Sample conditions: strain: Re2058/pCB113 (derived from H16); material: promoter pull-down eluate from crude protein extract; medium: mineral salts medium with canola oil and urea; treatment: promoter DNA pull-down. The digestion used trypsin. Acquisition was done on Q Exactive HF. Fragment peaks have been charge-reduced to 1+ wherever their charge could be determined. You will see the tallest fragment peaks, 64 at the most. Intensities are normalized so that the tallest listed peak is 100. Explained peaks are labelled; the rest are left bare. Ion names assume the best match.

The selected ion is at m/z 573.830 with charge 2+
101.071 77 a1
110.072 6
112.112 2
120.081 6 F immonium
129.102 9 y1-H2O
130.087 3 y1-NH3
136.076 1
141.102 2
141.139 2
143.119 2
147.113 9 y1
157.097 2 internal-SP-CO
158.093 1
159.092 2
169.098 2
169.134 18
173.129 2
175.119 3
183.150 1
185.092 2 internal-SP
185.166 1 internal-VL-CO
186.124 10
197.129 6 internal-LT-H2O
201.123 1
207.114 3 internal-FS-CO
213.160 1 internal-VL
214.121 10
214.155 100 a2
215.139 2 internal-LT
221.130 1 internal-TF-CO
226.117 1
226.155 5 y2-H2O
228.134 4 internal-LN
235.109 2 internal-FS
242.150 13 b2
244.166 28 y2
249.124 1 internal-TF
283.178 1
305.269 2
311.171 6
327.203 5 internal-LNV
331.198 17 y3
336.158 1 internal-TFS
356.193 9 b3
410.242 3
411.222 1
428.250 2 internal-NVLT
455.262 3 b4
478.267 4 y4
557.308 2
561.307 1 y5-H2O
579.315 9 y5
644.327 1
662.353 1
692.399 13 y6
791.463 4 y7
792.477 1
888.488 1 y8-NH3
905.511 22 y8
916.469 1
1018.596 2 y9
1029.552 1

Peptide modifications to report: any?
Yes, it carries carbamidomethylation on the N-terminus.

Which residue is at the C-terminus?
Lysine, written K.

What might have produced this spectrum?
[+57.0215]-ALNVLTFSPK
Posterior probability: 85%
Runners-up: other (15%)